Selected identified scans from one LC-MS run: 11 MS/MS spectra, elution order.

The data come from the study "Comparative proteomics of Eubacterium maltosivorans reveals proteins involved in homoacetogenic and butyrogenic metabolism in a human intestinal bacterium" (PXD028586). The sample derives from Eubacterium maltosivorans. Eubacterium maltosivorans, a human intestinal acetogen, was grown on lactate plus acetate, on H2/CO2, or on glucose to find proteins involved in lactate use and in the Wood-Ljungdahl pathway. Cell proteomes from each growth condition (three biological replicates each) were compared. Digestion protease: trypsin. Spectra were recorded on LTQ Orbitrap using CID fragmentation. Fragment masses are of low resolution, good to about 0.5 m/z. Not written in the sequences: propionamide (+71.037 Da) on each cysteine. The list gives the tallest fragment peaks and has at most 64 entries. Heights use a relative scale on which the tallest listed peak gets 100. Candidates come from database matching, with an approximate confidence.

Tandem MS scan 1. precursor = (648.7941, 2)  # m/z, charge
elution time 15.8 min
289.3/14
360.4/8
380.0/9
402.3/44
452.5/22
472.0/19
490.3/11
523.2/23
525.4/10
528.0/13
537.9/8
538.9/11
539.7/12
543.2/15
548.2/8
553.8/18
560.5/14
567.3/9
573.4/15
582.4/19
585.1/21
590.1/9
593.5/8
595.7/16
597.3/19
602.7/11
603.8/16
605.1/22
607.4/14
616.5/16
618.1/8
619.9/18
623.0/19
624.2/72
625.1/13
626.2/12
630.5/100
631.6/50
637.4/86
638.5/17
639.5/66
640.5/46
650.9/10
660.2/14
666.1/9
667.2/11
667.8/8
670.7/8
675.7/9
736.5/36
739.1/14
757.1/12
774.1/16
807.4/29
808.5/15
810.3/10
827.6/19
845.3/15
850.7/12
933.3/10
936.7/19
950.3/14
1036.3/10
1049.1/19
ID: GDSTEAVNAYNR 99%
Modifications: none; Intensity explained: 28%; Bonds covered: 7 of 11; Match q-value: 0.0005; Taxon: Eubacterium maltosivorans; Neutral mass: 1295.574 Da
Matched peaks:
289.3/14 (y2+)
360.4/8 (?)
380.0/9 (?)
402.3/44 (?)
452.5/22 (?)
472.0/19 (?)
490.3/11 (b5+)
523.2/23 (y4+)
525.4/10 (?)
528.0/13 (?)
537.9/8 (?)
538.9/11 (?)
539.7/12 (?)
543.2/15 (b6-H2O+)
548.2/8 (?)
553.8/18 (?)
560.5/14 (?)
567.3/9 (?)
573.4/15 (?)
582.4/19 (?)
585.1/21 (?)
590.1/9 (?)
593.5/8 (?)
595.7/16 (?)
597.3/19 (?)
602.7/11 (?)
603.8/16 (?)
605.1/22 (?)
607.4/14 (?)
616.5/16 (?)
618.1/8 (?)
619.9/18 (?)
623.0/19 (?)
624.2/72 (?)
625.1/13 (?)
626.2/12 (?)
630.5/100 (?)
631.6/50 (?)
637.4/86 (y5+)
638.5/17 (y5+ iso1)
639.5/66 (precursor-H2O++)
640.5/46 (?)
650.9/10 (?)
660.2/14 (b7+)
666.1/9 (?)
667.2/11 (?)
667.8/8 (?)
670.7/8 (?)
675.7/9 (?)
736.5/36 (y6+)
739.1/14 (?)
757.1/12 (?)
774.1/16 (?)
807.4/29 (y7+)
808.5/15 (y7+ iso1)
810.3/10 (?)
827.6/19 (?)
845.3/15 (b9+)
850.7/12 (?)
933.3/10 (?)
936.7/19 (y8+)
950.3/14 (?)
1036.3/10 (?)
1049.1/19 (?)

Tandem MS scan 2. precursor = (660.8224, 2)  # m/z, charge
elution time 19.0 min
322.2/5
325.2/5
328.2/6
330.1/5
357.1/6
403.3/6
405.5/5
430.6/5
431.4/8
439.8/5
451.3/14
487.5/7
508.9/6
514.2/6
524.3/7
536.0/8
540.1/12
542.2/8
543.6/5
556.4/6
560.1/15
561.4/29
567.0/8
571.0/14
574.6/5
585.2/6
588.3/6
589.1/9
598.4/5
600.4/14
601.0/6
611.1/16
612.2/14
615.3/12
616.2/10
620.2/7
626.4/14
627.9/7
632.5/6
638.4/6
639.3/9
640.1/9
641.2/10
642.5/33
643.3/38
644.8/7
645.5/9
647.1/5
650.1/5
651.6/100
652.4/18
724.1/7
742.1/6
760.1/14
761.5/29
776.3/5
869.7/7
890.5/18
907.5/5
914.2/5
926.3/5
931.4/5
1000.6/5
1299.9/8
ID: TSELEVTGNTNR 90%
Modifications: none; Intensity explained: 36%; Bonds covered: 5 of 11; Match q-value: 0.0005; Taxon: Eubacterium maltosivorans; Neutral mass: 1319.630 Da
Matched peaks:
322.2/5 (?)
325.2/5 (?)
328.2/6 (?)
330.1/5 (?)
357.1/6 (?)
403.3/6 (a4+)
405.5/5 (?)
430.6/5 (?)
431.4/8 (b4+)
439.8/5 (?)
451.3/14 (?)
487.5/7 (y4-NH3+)
508.9/6 (?)
514.2/6 (?)
524.3/7 (?)
536.0/8 (?)
540.1/12 (?)
542.2/8 (b5-H2O+)
543.6/5 (?)
556.4/6 (?)
560.1/15 (b5+)
561.4/29 (y5+)
567.0/8 (y10++)
571.0/14 (?)
574.6/5 (?)
585.2/6 (?)
588.3/6 (?)
589.1/9 (?)
598.4/5 (?)
600.4/14 (?)
601.0/6 (?)
611.1/16 (?)
612.2/14 (?)
615.3/12 (?)
616.2/10 (?)
620.2/7 (?)
626.4/14 (?)
627.9/7 (?)
632.5/6 (?)
638.4/6 (?)
639.3/9 (?)
640.1/9 (?)
641.2/10 (b6-H2O+)
642.5/33 (?)
643.3/38 (?)
644.8/7 (?)
645.5/9 (y6-NH3+)
647.1/5 (?)
650.1/5 (?)
651.6/100 (precursor-H2O++)
652.4/18 (?)
724.1/7 (?)
742.1/6 (?)
760.1/14 (?)
761.5/29 (y7+)
776.3/5 (?)
869.7/7 (?)
890.5/18 (y8+)
907.5/5 (?)
914.2/5 (?)
926.3/5 (?)
931.4/5 (b9+)
1000.6/5 (?)
1299.9/8 (?)

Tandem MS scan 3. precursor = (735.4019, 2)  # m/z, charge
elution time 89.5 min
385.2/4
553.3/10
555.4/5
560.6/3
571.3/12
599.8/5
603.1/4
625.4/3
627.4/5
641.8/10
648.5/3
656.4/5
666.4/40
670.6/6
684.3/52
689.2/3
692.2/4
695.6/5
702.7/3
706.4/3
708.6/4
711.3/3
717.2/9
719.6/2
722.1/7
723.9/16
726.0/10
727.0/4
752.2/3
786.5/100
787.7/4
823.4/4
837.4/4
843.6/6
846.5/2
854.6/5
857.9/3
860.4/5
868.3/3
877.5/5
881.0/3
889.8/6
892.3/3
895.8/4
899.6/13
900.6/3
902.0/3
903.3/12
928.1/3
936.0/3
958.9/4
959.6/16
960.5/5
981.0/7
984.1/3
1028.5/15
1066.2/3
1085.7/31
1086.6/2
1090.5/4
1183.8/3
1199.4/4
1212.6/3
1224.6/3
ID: GTLIGEIPEGSLGAR 99%
Modifications: none; Intensity explained: 53%; Bonds covered: 5 of 14; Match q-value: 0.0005; Taxon: Eubacterium maltosivorans; Neutral mass: 1468.789 Da
Matched peaks:
385.2/4 (b4+)
553.3/10 (b6-H2O+)
555.4/5 (?)
560.6/3 (?)
571.3/12 (b6+)
599.8/5 (?)
603.1/4 (?)
625.4/3 (?)
627.4/5 (?)
641.8/10 (?)
648.5/3 (?)
656.4/5 (?)
666.4/40 (b7-H2O+)
670.6/6 (?)
684.3/52 (b7+)
689.2/3 (?)
692.2/4 (?)
695.6/5 (?)
702.7/3 (?)
706.4/3 (?)
708.6/4 (?)
711.3/3 (?)
717.2/9 (?)
719.6/2 (?)
722.1/7 (?)
723.9/16 (?)
726.0/10 (?)
727.0/4 (?)
752.2/3 (?)
786.5/100 (y8+)
787.7/4 (?)
823.4/4 (?)
837.4/4 (?)
843.6/6 (?)
846.5/2 (?)
854.6/5 (?)
857.9/3 (?)
860.4/5 (?)
868.3/3 (?)
877.5/5 (?)
881.0/3 (?)
889.8/6 (?)
892.3/3 (?)
895.8/4 (?)
899.6/13 (y9+)
900.6/3 (y9+ iso1)
902.0/3 (?)
903.3/12 (?)
928.1/3 (?)
936.0/3 (?)
958.9/4 (?)
959.6/16 (?)
960.5/5 (?)
981.0/7 (?)
984.1/3 (?)
1028.5/15 (y10+)
1066.2/3 (?)
1085.7/31 (y11+)
1086.6/2 (y11+ iso1)
1090.5/4 (?)
1183.8/3 (?)
1199.4/4 (?)
1212.6/3 (?)
1224.6/3 (b13+)

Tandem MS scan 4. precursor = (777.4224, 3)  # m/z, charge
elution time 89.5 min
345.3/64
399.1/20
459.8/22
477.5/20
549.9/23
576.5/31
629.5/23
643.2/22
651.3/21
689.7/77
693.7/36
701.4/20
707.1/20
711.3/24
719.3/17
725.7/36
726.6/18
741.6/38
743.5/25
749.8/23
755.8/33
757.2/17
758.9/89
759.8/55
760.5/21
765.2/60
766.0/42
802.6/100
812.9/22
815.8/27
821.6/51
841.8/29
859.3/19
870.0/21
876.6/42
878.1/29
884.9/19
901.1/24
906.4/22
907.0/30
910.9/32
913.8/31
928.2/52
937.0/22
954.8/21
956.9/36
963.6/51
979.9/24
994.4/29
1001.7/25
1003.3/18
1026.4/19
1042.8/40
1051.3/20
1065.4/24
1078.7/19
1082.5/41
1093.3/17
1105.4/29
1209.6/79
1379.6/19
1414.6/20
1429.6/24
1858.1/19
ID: AMSDAGLGKNELNKVILVGGSTR 90%
Modifications: none; Intensity explained: 29%; Bonds covered: 8 of 22; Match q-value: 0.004; Taxon: Eubacterium maltosivorans; Neutral mass: 2329.245 Da
Matched peaks:
345.3/64 (y7++ or y3-H2O+)
399.1/20 (?)
459.8/22 (?)
477.5/20 (y5+)
549.9/23 (?)
576.5/31 (y6+)
629.5/23 (?)
643.2/22 (?)
651.3/21 (?)
689.7/77 (y7+)
693.7/36 (y13++)
701.4/20 (?)
707.1/20 (?)
711.3/24 (?)
719.3/17 (?)
725.7/36 (?)
726.6/18 (?)
741.6/38 (?)
743.5/25 (?)
749.8/23 (?)
755.8/33 (?)
757.2/17 (?)
758.9/89 (?)
759.8/55 (?)
760.5/21 (?)
765.2/60 (b15++)
766.0/42 (?)
802.6/100 (y8+)
812.9/22 (?)
815.8/27 (?)
821.6/51 (b16++)
841.8/29 (?)
859.3/19 (?)
870.0/21 (?)
876.6/42 (?)
878.1/29 (b17++)
884.9/19 (?)
901.1/24 (?)
906.4/22 (?)
907.0/30 (?)
910.9/32 (?)
913.8/31 (?)
928.2/52 (?)
937.0/22 (?)
954.8/21 (y19-H2O++)
956.9/36 (?)
963.6/51 (y19++)
979.9/24 (?)
994.4/29 (?)
1001.7/25 (?)
1003.3/18 (?)
1026.4/19 (?)
1042.8/40 (?)
1051.3/20 (?)
1065.4/24 (?)
1078.7/19 (b22++)
1082.5/41 (?)
1093.3/17 (?)
1105.4/29 (?)
1209.6/79 (?)
1379.6/19 (?)
1414.6/20 (?)
1429.6/24 (b14+)
1858.1/19 (?)

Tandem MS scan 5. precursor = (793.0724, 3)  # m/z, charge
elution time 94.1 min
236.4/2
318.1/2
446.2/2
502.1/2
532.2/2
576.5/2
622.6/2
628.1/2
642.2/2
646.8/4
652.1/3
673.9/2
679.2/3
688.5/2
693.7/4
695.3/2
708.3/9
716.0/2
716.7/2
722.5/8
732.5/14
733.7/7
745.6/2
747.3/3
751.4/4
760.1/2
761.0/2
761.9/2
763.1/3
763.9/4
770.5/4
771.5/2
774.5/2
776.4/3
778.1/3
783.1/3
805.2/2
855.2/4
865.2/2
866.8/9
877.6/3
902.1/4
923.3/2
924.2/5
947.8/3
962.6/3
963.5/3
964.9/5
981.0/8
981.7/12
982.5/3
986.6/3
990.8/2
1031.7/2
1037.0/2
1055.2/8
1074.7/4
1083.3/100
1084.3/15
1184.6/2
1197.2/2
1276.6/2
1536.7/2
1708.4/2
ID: VIGFDNPANSSVSKGESIADTIR 90%
Modifications: none; Intensity explained: 41%; Bonds covered: 6 of 22; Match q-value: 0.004; Taxon: Eubacterium maltosivorans; Neutral mass: 2376.195 Da
Matched peaks:
236.4/2 (?)
318.1/2 (?)
446.2/2 (?)
502.1/2 (?)
532.2/2 (b5+)
576.5/2 (?)
622.6/2 (?)
628.1/2 (?)
642.2/2 (?)
646.8/4 (?)
652.1/3 (?)
673.9/2 (?)
679.2/3 (?)
688.5/2 (y6+)
693.7/4 (?)
695.3/2 (?)
708.3/9 (?)
716.0/2 (?)
716.7/2 (?)
722.5/8 (y21+++)
732.5/14 (?)
733.7/7 (?)
745.6/2 (?)
747.3/3 (?)
751.4/4 (?)
760.1/2 (?)
761.0/2 (?)
761.9/2 (?)
763.1/3 (?)
763.9/4 (?)
770.5/4 (?)
771.5/2 (?)
774.5/2 (?)
776.4/3 (?)
778.1/3 (?)
783.1/3 (?)
805.2/2 (?)
855.2/4 (?)
865.2/2 (?)
866.8/9 (y17++)
877.6/3 (?)
902.1/4 (b18++)
923.3/2 (?)
924.2/5 (?)
947.8/3 (?)
962.6/3 (?)
963.5/3 (?)
964.9/5 (?)
981.0/8 (y19++)
981.7/12 (?)
982.5/3 (?)
986.6/3 (?)
990.8/2 (?)
1031.7/2 (?)
1037.0/2 (?)
1055.2/8 (?)
1074.7/4 (?)
1083.3/100 (y21++)
1084.3/15 (?)
1184.6/2 (b12-NH3+)
1197.2/2 (?)
1276.6/2 (?)
1536.7/2 (?)
1708.4/2 (?)

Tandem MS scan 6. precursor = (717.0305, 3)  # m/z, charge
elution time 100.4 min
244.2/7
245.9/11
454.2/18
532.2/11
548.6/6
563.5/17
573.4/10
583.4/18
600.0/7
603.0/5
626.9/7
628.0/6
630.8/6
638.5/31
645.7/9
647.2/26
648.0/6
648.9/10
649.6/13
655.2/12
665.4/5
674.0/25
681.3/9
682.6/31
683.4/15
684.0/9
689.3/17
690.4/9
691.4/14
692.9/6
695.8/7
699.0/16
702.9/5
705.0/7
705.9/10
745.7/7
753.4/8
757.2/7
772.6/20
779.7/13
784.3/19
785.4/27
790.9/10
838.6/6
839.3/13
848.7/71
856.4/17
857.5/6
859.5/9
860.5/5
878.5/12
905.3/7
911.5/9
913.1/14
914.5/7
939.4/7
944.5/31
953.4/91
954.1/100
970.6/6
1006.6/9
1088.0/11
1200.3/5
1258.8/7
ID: DRYLTPIFGTEASDEPLPK 99%
Modifications: none; Intensity explained: 53%; Bonds covered: 10 of 18; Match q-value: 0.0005; Taxon: Eubacterium maltosivorans; Neutral mass: 2148.070 Da
Matched peaks:
244.2/7 (?)
245.9/11 (?)
454.2/18 (y4+)
532.2/11 (b9++)
548.6/6 (b4+)
563.5/17 (y11-H2O++)
573.4/10 (?)
583.4/18 (y5+)
600.0/7 (?)
603.0/5 (?)
626.9/7 (?)
628.0/6 (?)
630.8/6 (?)
638.5/31 (b11-H2O++)
645.7/9 (y12++)
647.2/26 (b11++)
648.0/6 (?)
648.9/10 (?)
649.6/13 (?)
655.2/12 (?)
665.4/5 (?)
674.0/25 (b12-H2O++)
681.3/9 (y6-NH3+)
682.6/31 (b12++)
683.4/15 (?)
684.0/9 (?)
689.3/17 (?)
690.4/9 (?)
691.4/14 (?)
692.9/6 (?)
695.8/7 (?)
699.0/16 (?)
702.9/5 (?)
705.0/7 (?)
705.9/10 (?)
745.7/7 (?)
753.4/8 (?)
757.2/7 (?)
772.6/20 (?)
779.7/13 (?)
784.3/19 (b14++)
785.4/27 (y7+)
790.9/10 (?)
838.6/6 (y8-H2O+)
839.3/13 (y8-NH3+ or b15-H2O++)
848.7/71 (b15++)
856.4/17 (y8+)
857.5/6 (y8+ iso1)
859.5/9 (b7+)
860.5/5 (b7+ iso1)
878.5/12 (?)
905.3/7 (?)
911.5/9 (?)
913.1/14 (?)
914.5/7 (?)
939.4/7 (y17++)
944.5/31 (b17-H2O++)
953.4/91 (b17++)
954.1/100 (?)
970.6/6 (?)
1006.6/9 (b8+)
1088.0/11 (?)
1200.3/5 (?)
1258.8/7 (?)

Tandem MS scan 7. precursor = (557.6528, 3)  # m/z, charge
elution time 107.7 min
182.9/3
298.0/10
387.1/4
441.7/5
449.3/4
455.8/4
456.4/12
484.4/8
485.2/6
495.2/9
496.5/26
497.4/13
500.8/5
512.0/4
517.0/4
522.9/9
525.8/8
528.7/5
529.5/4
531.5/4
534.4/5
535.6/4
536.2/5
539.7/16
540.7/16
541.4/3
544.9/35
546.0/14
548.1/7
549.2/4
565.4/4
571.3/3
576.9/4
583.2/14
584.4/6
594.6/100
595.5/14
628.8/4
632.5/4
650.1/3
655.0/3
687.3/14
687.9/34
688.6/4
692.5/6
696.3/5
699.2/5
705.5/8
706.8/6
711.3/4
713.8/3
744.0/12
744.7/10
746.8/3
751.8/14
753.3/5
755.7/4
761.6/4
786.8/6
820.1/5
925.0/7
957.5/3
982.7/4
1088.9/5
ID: SPLWVGGGVIFAPKSR 90%
Modifications: none; Intensity explained: 40%; Bonds covered: 4 of 15; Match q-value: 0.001; Taxon: Eubacterium maltosivorans; Neutral mass: 1669.937 Da
Matched peaks:
182.9/3 (?)
298.0/10 (b3+)
387.1/4 (?)
441.7/5 (?)
449.3/4 (?)
455.8/4 (?)
456.4/12 (?)
484.4/8 (b4+)
485.2/6 (?)
495.2/9 (?)
496.5/26 (y14+++)
497.4/13 (?)
500.8/5 (?)
512.0/4 (?)
517.0/4 (?)
522.9/9 (?)
525.8/8 (?)
528.7/5 (?)
529.5/4 (?)
531.5/4 (?)
534.4/5 (?)
535.6/4 (?)
536.2/5 (?)
539.7/16 (?)
540.7/16 (?)
541.4/3 (?)
544.9/35 (y11++)
546.0/14 (?)
548.1/7 (?)
549.2/4 (?)
565.4/4 (b5-H2O+)
571.3/3 (?)
576.9/4 (?)
583.2/14 (b5+)
584.4/6 (b5+ iso1)
594.6/100 (y12++)
595.5/14 (?)
628.8/4 (?)
632.5/4 (?)
650.1/3 (?)
655.0/3 (?)
687.3/14 (y13++ or y6-H2O+)
687.9/34 (?)
688.6/4 (?)
692.5/6 (?)
696.3/5 (?)
699.2/5 (?)
705.5/8 (y6+ or b14++)
706.8/6 (?)
711.3/4 (?)
713.8/3 (?)
744.0/12 (y14++)
744.7/10 (?)
746.8/3 (?)
751.8/14 (?)
753.3/5 (?)
755.7/4 (?)
761.6/4 (?)
786.8/6 (?)
820.1/5 (?)
925.0/7 (?)
957.5/3 (?)
982.7/4 (?)
1088.9/5 (?)

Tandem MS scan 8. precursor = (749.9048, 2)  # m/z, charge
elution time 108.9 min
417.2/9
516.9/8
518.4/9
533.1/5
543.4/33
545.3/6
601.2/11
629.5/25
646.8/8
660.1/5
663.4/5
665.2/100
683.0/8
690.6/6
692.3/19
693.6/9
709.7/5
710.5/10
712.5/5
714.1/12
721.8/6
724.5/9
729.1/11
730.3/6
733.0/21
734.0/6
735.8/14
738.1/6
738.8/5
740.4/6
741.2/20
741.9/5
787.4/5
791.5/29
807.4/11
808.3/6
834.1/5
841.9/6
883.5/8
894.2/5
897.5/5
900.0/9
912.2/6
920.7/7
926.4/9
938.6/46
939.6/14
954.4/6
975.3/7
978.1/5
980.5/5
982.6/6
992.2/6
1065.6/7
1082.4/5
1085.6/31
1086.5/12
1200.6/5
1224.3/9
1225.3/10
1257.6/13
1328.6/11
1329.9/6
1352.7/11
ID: GIAGDFFVFKAAGAK 99%
Modifications: none; Intensity explained: 59%; Bonds covered: 10 of 14; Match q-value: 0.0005; Taxon: Eubacterium maltosivorans; Neutral mass: 1497.795 Da
Matched peaks:
417.2/9 (y5+)
516.9/8 (?)
518.4/9 (?)
533.1/5 (a6+)
543.4/33 (y10++)
545.3/6 (y6+)
601.2/11 (y11++)
629.5/25 (y12++)
646.8/8 (?)
660.1/5 (?)
663.4/5 (?)
665.2/100 (y13++)
683.0/8 (?)
690.6/6 (?)
692.3/19 (y7+)
693.6/9 (?)
709.7/5 (?)
710.5/10 (?)
712.5/5 (?)
714.1/12 (?)
721.8/6 (?)
724.5/9 (?)
729.1/11 (?)
730.3/6 (?)
733.0/21 (?)
734.0/6 (?)
735.8/14 (?)
738.1/6 (?)
738.8/5 (?)
740.4/6 (?)
741.2/20 (precursor-H2O++)
741.9/5 (?)
787.4/5 (?)
791.5/29 (y8+)
807.4/11 (b8+)
808.3/6 (b8+ iso1)
834.1/5 (?)
841.9/6 (?)
883.5/8 (?)
894.2/5 (?)
897.5/5 (?)
900.0/9 (?)
912.2/6 (?)
920.7/7 (?)
926.4/9 (?)
938.6/46 (y9+)
939.6/14 (y9+ iso1)
954.4/6 (b9+)
975.3/7 (?)
978.1/5 (?)
980.5/5 (?)
982.6/6 (?)
992.2/6 (?)
1065.6/7 (b10-NH3+)
1082.4/5 (b10+)
1085.6/31 (y10+)
1086.5/12 (y10+ iso1)
1200.6/5 (y11+)
1224.3/9 (?)
1225.3/10 (?)
1257.6/13 (y12+)
1328.6/11 (y13+)
1329.9/6 (?)
1352.7/11 (b14+)

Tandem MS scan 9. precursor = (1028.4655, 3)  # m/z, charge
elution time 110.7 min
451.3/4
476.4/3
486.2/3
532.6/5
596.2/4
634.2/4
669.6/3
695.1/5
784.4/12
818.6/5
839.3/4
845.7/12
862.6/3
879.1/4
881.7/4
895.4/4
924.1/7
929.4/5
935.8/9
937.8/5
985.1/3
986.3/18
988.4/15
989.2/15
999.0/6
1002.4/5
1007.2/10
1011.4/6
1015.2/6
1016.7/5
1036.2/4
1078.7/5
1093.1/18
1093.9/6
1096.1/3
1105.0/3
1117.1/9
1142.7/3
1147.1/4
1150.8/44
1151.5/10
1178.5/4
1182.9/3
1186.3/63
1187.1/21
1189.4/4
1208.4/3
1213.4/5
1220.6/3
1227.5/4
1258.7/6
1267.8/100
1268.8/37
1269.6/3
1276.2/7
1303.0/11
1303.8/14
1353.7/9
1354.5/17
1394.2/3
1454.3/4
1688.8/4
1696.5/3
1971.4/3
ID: YDVTAYADDVNENFEAYEEKPVSMAGR 90%
Modifications: none; Intensity explained: 49%; Bonds covered: 9 of 26; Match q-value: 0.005; Taxon: Eubacterium maltosivorans; Neutral mass: 3082.375 Da
Matched peaks:
451.3/4 (a4+)
476.4/3 (?)
486.2/3 (?)
532.6/5 (?)
596.2/4 (?)
634.2/4 (?)
669.6/3 (y12++)
695.1/5 (?)
784.4/12 (b7+)
818.6/5 (?)
839.3/4 (?)
845.7/12 (y22+++ or y8+)
862.6/3 (?)
879.1/4 (?)
881.7/4 (?)
895.4/4 (?)
924.1/7 (?)
929.4/5 (?)
935.8/9 (y25+++)
937.8/5 (?)
985.1/3 (?)
986.3/18 (y17++ or a9+)
988.4/15 (?)
989.2/15 (?)
999.0/6 (?)
1002.4/5 (?)
1007.2/10 (?)
1011.4/6 (?)
1015.2/6 (?)
1016.7/5 (?)
1036.2/4 (?)
1078.7/5 (?)
1093.1/18 (y19++)
1093.9/6 (?)
1096.1/3 (?)
1105.0/3 (?)
1117.1/9 (?)
1142.7/3 (?)
1147.1/4 (?)
1150.8/44 (y20++)
1151.5/10 (?)
1178.5/4 (?)
1182.9/3 (?)
1186.3/63 (y21++)
1187.1/21 (?)
1189.4/4 (?)
1208.4/3 (?)
1213.4/5 (?)
1220.6/3 (?)
1227.5/4 (b11+)
1258.7/6 (?)
1267.8/100 (y22++)
1268.8/37 (?)
1269.6/3 (?)
1276.2/7 (?)
1303.0/11 (y23++)
1303.8/14 (?)
1353.7/9 (y24++)
1354.5/17 (?)
1394.2/3 (y25-H2O++)
1454.3/4 (?)
1688.8/4 (?)
1696.5/3 (?)
1971.4/3 (?)

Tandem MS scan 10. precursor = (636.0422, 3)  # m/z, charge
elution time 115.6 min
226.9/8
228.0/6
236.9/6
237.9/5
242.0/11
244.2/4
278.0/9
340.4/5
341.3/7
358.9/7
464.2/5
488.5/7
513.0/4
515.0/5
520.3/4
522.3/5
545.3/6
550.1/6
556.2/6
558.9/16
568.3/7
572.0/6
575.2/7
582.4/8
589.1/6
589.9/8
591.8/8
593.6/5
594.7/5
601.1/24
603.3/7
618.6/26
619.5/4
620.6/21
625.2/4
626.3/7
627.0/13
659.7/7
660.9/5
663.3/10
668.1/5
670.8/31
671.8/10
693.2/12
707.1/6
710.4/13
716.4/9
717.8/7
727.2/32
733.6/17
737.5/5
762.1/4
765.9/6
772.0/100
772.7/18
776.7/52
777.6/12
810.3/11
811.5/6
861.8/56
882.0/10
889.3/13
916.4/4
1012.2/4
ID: AIGLVIPELKGVLDGGAQR 90%
Modifications: none; Intensity explained: 28%; Bonds covered: 8 of 18; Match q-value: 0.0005; Taxon: Eubacterium maltosivorans; Neutral mass: 1905.105 Da
Matched peaks:
226.9/8 (?)
228.0/6 (?)
236.9/6 (?)
237.9/5 (?)
242.0/11 (b3+)
244.2/4 (?)
278.0/9 (?)
340.4/5 (?)
341.3/7 (?)
358.9/7 (?)
464.2/5 (?)
488.5/7 (?)
513.0/4 (?)
515.0/5 (?)
520.3/4 (?)
522.3/5 (?)
545.3/6 (?)
550.1/6 (?)
556.2/6 (?)
558.9/16 (?)
568.3/7 (?)
572.0/6 (?)
575.2/7 (?)
582.4/8 (?)
589.1/6 (?)
589.9/8 (?)
591.8/8 (?)
593.6/5 (?)
594.7/5 (?)
601.1/24 (?)
603.3/7 (y6+)
618.6/26 (?)
619.5/4 (?)
620.6/21 (?)
625.2/4 (?)
626.3/7 (?)
627.0/13 (?)
659.7/7 (?)
660.9/5 (?)
663.3/10 (?)
668.1/5 (?)
670.8/31 (y13++)
671.8/10 (?)
693.2/12 (?)
707.1/6 (?)
710.4/13 (b14++)
716.4/9 (y7+)
717.8/7 (?)
727.2/32 (y14++)
733.6/17 (?)
737.5/5 (?)
762.1/4 (?)
765.9/6 (?)
772.0/100 (?)
772.7/18 (?)
776.7/52 (y15++)
777.6/12 (?)
810.3/11 (?)
811.5/6 (?)
861.8/56 (y17++)
882.0/10 (?)
889.3/13 (?)
916.4/4 (?)
1012.2/4 (?)

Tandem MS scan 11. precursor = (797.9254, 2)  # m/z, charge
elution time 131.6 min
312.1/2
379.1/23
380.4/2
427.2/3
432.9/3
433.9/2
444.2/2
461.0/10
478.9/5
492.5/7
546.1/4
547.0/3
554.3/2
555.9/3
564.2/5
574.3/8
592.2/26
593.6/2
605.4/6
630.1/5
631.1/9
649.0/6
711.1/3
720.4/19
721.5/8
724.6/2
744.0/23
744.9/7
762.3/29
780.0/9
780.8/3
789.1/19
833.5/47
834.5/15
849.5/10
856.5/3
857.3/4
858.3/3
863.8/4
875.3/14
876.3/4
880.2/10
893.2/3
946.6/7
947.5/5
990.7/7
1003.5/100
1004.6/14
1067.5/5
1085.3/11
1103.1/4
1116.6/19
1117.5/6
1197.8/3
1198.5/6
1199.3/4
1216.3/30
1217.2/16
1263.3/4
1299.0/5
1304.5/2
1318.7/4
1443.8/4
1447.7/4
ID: ESDFIGIIDLLTMK 99%
Modifications: none; Intensity explained: 71%; Bonds covered: 7 of 13; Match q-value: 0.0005; Taxon: Eubacterium maltosivorans; Neutral mass: 1593.836 Da
Matched peaks:
312.1/2 (?)
379.1/23 (y3+)
380.4/2 (?)
427.2/3 (?)
432.9/3 (?)
433.9/2 (?)
444.2/2 (?)
461.0/10 (b4-H2O+)
478.9/5 (?)
492.5/7 (?)
546.1/4 (?)
547.0/3 (?)
554.3/2 (?)
555.9/3 (?)
564.2/5 (a5+)
574.3/8 (b5-H2O+)
592.2/26 (b5+)
593.6/2 (?)
605.4/6 (y5+)
630.1/5 (?)
631.1/9 (b6-H2O+)
649.0/6 (?)
711.1/3 (?)
720.4/19 (y6+)
721.5/8 (y6+ iso1)
724.6/2 (?)
744.0/23 (?)
744.9/7 (?)
762.3/29 (b7+)
780.0/9 (?)
780.8/3 (?)
789.1/19 (precursor-H2O++)
833.5/47 (y7+)
834.5/15 (y7+ iso1)
849.5/10 (?)
856.5/3 (?)
857.3/4 (b8-H2O+)
858.3/3 (?)
863.8/4 (?)
875.3/14 (b8+)
876.3/4 (b8+ iso1)
880.2/10 (?)
893.2/3 (?)
946.6/7 (y8+)
947.5/5 (y8+ iso1)
990.7/7 (?)
1003.5/100 (y9+)
1004.6/14 (y9+ iso1)
1067.5/5 (?)
1085.3/11 (?)
1103.1/4 (?)
1116.6/19 (y10+)
1117.5/6 (y10+ iso1)
1197.8/3 (?)
1198.5/6 (b11-H2O+)
1199.3/4 (?)
1216.3/30 (b11+)
1217.2/16 (b11+ iso1)
1263.3/4 (?)
1299.0/5 (?)
1304.5/2 (?)
1318.7/4 (?)
1443.8/4 (?)
1447.7/4 (y13-H2O+)